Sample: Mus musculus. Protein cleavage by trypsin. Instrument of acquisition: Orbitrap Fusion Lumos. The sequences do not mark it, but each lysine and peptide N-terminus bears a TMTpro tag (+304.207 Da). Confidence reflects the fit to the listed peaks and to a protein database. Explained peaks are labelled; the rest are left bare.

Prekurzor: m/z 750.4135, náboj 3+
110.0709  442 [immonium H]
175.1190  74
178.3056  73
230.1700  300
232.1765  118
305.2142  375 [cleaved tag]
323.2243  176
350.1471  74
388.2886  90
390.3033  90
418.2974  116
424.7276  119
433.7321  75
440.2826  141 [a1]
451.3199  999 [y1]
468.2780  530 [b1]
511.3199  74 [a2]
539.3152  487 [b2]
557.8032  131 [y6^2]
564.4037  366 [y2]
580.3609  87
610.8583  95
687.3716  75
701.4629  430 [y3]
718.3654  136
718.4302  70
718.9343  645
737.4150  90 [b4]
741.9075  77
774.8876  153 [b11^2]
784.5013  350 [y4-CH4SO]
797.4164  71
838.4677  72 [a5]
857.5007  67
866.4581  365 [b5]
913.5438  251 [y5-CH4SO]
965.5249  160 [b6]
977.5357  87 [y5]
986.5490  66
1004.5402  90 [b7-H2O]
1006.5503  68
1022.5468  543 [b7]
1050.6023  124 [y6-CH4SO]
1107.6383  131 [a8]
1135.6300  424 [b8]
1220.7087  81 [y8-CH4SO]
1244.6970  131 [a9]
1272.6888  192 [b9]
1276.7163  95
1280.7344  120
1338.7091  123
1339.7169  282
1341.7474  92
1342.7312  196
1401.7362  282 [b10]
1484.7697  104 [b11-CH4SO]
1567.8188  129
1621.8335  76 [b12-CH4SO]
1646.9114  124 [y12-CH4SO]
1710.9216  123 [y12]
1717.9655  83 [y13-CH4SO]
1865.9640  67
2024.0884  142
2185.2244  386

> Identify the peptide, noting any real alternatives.
#1 YAPTEVGLHEM[+15.9949]HIK, high, 99%

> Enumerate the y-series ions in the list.
y1, y2, y3, y5, y6 and y12.

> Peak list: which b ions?
b1, b2, b4, b5, b6, b7, b8, b9, b10 and b11.